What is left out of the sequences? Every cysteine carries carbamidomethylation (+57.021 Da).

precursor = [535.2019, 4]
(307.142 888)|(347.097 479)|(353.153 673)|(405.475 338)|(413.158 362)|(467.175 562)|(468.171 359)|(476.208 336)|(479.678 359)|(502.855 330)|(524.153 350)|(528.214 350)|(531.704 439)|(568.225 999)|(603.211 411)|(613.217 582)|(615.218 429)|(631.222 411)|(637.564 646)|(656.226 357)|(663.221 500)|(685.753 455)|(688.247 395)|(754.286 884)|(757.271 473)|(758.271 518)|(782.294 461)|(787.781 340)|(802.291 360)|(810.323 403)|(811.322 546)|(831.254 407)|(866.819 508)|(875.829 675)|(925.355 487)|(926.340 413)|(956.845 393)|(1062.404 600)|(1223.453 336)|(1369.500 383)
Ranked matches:
* VECGEGHFCHDNQTCCK [very high, 99%]
PTMs: only the fixed ones
Molecular formula: C83H124N28O31S4
Calculated mass: 2136.7870 Da
Error: -4.0 ppm
Explained intensity: 34%
Backbone bonds with an ion: 9 of 16
Peptide ends: one end was not made by the enzyme
Residues the ladder does not order: V1-E5, F8-C9, N12-Q13, C16-K17
Peak identities: {"307.142": "y2", "467.175": "y3", "502.855": "y11+++", "531.704": "y8++", "568.225": "y4", "603.211": "y9-NH3++", "782.294": "y12++", "810.323": "y6", "866.819": "y14-NH3++", "925.355": "y7", "1062.404": "y8", "1369.500": "y10"}

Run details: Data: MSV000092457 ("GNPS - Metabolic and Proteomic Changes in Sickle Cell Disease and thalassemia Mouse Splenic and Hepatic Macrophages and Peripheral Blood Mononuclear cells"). Source species: Mus musculus. Sample details: material: spleen macrophages; health: beta-thalassemia; genotype: Hbbth3/+ (heterozygous beta1/beta2 globin deletion). The digesting enzyme was trypsin. The instrument used was timsTOF Pro 2.